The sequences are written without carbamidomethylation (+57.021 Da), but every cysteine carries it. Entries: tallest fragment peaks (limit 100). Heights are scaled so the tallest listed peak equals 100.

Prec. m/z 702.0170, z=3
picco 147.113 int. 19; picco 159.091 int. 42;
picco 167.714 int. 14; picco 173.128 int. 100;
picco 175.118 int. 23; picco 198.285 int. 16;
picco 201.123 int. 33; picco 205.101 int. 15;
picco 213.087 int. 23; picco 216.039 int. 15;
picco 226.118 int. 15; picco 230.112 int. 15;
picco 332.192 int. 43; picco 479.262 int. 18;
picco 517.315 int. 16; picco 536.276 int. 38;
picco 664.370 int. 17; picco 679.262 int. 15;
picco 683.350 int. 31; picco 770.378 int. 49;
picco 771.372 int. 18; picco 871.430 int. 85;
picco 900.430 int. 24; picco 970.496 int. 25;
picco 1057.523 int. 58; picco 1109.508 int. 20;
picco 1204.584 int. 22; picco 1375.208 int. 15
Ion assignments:
147.113,y1
173.128,a2
201.123,b2
230.112,QT internal
332.192,y3
479.262,y4
536.276,y5
683.350,y6
770.378,y7
871.430,y8
900.430,b9
970.496,y9
1057.523,y10
1204.584,y11
Peptide call: SIQTDGINAFSVTSFGFGQK
P(correct): 0.99
Mods: none
Error: +0.9 ppm
Matched intensity: 68%
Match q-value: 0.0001
Taxon: Aspergillus brasiliensis
Precursor neutral mass: 2103.029 Da

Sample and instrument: Organism(s): Aspergillus brasiliensis CBS 101740. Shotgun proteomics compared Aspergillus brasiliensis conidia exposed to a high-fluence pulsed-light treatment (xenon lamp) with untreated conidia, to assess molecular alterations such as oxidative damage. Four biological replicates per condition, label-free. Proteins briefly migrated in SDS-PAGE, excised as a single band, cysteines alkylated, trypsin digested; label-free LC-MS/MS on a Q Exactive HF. Proteins were subjected to digestion with trypsin. MS/MS acquired on Q Exactive HF.